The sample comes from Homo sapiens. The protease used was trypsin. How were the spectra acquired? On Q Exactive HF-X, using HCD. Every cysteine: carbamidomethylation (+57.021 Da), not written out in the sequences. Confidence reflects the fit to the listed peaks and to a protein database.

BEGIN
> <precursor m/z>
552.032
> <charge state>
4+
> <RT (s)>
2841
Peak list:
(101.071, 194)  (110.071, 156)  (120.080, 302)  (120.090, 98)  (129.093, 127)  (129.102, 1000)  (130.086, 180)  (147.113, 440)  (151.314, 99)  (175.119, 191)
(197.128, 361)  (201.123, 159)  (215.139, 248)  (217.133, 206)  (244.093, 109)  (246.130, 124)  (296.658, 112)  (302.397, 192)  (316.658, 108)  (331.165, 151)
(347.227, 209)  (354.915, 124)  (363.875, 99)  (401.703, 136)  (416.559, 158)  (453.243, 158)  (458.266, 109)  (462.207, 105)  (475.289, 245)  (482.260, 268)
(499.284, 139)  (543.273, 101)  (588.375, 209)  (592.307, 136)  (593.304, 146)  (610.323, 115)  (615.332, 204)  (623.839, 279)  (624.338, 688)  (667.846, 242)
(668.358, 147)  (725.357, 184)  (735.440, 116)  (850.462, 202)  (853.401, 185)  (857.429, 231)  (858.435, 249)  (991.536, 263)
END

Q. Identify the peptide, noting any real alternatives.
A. ELKEQQDSPGN[+0.9840]KDFLQSLK
Confidence: 0.95

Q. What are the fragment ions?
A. {"y1-H2O": 129.102, "y11++": 624.338, "y1": 147.113, "F immonium": 120.080, "b4-H2O": 482.260, "a2": 215.139, "y4": 475.289, "y12++": 667.846, "y5": 588.375, "y3": 347.227, "y11-H2O++": 615.332, "y7": 850.462, "Q immonium": 101.071, "b7-H2O": 853.401, "y13++": 725.357, "y1-NH3": 130.086, "internal SL": 201.123, "y11+++": 416.559, "internal LKEQ": 499.284, "y6": 735.440, "b5-H2O": 610.323, "y4-NH3": 458.266, "internal QD": 244.093}

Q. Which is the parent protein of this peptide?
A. Alpha-2-antiplasmin (SERPINF2, P08697), residues 443 to 461.

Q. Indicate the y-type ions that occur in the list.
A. y1, y3, y4, y5, y6, y7, y11, y12 and y13.

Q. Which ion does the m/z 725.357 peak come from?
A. For m/z 725.357, the assignment is y13++: the last 13 residues (DSPGNKDFLQSLK), charge 2+.

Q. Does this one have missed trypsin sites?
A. The number of missed sites is 2: after K3 and K12.